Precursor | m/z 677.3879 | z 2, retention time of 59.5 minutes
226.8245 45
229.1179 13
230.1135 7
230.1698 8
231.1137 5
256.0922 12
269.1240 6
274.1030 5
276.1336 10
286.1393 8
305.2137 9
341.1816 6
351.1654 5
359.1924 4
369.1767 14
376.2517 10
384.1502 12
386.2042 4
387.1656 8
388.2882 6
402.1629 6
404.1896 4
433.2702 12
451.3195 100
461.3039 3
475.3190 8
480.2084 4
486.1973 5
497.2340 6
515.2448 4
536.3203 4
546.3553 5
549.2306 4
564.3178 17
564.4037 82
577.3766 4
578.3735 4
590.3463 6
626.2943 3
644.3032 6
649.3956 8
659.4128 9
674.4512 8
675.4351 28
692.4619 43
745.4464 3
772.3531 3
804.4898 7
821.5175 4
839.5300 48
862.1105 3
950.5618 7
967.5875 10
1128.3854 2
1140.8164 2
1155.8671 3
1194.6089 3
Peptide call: LDGTQFQLK[+304.2071]
Confidence in the match: 0.99
PTMs: a TMTpro tag on K9; Backbone bonds with an ion: 7 of 8; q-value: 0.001; Stretches of unproven order: L1-D2
Assigned peaks: y1+ +K[+304.2071] at 451.3195, y2+ +L at 564.4037, y3+ +Q at 692.4619, y4+ +F at 839.5300, y5+ +Q at 967.5875, b2+ +LD at 229.1179, b3+ +G at 286.1393, b5+ +TQ at 515.2448, y3-H2O+ at 674.4512, y3-NH3+ at 675.4351, y4-H2O+ at 821.5175, y5-NH3+ at 950.5618, b4-H2O+ at 369.1767, b5-H2O+ at 497.2340, b6-H2O+ at 644.3032, int. TQ at 230.1135, int. DGT-H2O at 256.0922, int. DGT at 274.1030, int. QF at 276.1336, int. DGTQ at 402.1629, int. QFQ at 404.1896, tag ion at 305.2137

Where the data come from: The digestion used trypsin. Mass spectrometer used: Orbitrap Fusion Lumos.